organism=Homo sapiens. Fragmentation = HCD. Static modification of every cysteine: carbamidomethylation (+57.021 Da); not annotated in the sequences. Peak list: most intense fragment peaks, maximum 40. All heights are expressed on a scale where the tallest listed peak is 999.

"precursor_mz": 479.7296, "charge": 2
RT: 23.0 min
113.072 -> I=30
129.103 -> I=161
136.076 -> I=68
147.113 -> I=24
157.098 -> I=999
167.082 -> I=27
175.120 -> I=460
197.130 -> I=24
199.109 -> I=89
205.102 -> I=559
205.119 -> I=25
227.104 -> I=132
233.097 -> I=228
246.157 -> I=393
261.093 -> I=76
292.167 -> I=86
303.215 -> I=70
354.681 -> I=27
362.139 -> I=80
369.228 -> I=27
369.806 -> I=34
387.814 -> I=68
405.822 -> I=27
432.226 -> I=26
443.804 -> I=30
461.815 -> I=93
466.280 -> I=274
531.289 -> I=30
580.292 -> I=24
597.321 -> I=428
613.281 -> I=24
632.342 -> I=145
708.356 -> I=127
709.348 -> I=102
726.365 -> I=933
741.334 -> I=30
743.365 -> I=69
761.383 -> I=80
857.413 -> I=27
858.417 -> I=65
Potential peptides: {"TMEMYKR": "near certain"}
PTMs: none | Elemental formula: C40H67N11O12S2 | Mass error: +3.6 ppm | Share of listed intensity explained: 56% | Source protein: Catenin alpha-3 (CTNNA3, Q9UI47) | Taxon: Homo sapiens | Observed mass: 957.445 Da | Stretches of unproven order: none
Matched peaks:
ion	m/z
y1	175.120
y2	303.215
y3	466.280
y4	597.321
y5	726.365
y6	857.413
b2	233.097
b3	362.139
y4-NH3	580.292
y5-H2O	708.356
y5-H2O(2+)	354.681
a2	205.102
ME internal	261.093
YK internal	292.167
imm Y	136.076